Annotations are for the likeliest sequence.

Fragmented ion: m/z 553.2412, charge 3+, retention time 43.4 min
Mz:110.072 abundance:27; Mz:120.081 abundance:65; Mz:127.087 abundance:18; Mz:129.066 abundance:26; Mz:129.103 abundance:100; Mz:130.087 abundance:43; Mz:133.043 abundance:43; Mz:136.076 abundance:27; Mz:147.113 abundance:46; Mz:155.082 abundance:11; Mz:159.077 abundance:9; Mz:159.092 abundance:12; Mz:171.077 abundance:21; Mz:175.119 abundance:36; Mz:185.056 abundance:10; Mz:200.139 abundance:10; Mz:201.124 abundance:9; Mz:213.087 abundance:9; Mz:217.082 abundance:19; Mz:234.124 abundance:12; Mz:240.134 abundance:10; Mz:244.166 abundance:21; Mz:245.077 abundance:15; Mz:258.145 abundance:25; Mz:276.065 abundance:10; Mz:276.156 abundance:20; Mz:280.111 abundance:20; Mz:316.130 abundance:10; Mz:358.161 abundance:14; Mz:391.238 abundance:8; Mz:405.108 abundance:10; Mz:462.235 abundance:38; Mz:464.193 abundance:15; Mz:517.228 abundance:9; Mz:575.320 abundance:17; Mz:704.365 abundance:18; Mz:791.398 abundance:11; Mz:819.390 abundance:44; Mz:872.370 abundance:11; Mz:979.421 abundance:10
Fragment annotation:
ion	m/z
y1	175.119
y3	464.193
y9 2+	517.228
b2	217.082
y7-NH3	872.370
imm F	120.081
imm C(cam)	133.043
Proposed peptide: TDNFFGSPGRDC(+57.02)ER [90%]
Modifications: carbamidomethylation on C12
Formula: C68H100N22O25S
Calculated mass: 1656.6951 Da
Share of listed intensity explained: 22%
Species: Mus musculus
Order taken from the database: T1-D2, N3-F5, G6-D11, C12-E13

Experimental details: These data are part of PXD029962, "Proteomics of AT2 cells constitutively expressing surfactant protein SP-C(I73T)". The sample was sourced from Mus musculus. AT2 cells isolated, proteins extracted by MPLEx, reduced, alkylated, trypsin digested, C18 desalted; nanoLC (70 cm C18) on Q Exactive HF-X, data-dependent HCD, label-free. Conditions of this sample: strain: C57BL/6J; material: isolated lung alveolar type 2 cells; genotype: wild type (WT/CreERT). Protein cleavage by trypsin. Fragmentation was carried out by HCD.